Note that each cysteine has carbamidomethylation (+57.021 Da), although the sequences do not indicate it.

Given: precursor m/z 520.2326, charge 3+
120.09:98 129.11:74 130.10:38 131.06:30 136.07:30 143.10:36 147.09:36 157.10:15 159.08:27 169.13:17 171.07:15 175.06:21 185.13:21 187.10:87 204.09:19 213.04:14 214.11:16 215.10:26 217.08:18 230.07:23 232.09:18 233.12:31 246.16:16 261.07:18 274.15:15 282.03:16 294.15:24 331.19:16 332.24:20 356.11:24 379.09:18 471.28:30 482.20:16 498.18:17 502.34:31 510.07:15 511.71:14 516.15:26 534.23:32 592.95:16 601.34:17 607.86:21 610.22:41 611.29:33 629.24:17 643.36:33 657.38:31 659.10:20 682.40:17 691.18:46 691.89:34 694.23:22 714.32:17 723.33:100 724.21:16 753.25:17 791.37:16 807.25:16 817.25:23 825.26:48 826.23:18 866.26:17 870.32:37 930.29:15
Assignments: {"y1 +K": 147.09, "y2 +M[+15.9949]": 294.15, "y4 +SE": 510.07, "y5 +F": 657.38, "y6 +C": 817.25, "y7 +L": 930.29, "y8 2+ +H": 534.23, "y9 2+ +F": 607.86, "y10 2+ +A": 643.36, "y11 2+ +C": 723.33, "b2 +IC": 274.15, "b5 +AFH": 629.24, "y1-H2O": 129.11, "a2": 246.16, "a5": 601.34, "imm. F": 120.09}
Potential peptides: {"ICAFHLCFSEM[+15.9949]K": "near certain"}
Mods: oxidation on M11; Elemental formula: C68H103N17O19S3; Precursor mass error: -1.2 ppm; Bond coverage: 10 of 11; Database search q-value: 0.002; Taxon: Drosophila melanogaster; Precursor neutral mass: 1557.676 Da

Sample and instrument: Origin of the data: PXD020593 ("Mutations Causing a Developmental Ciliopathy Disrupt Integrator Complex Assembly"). Species in the dataset: Drosophila melanogaster and Homo sapiens. Sample conditions: strain: S2. Proteolysis was carried out with trypsin. The instrument was Orbitrap Fusion. Fragment tolerance: 0.5 m/z.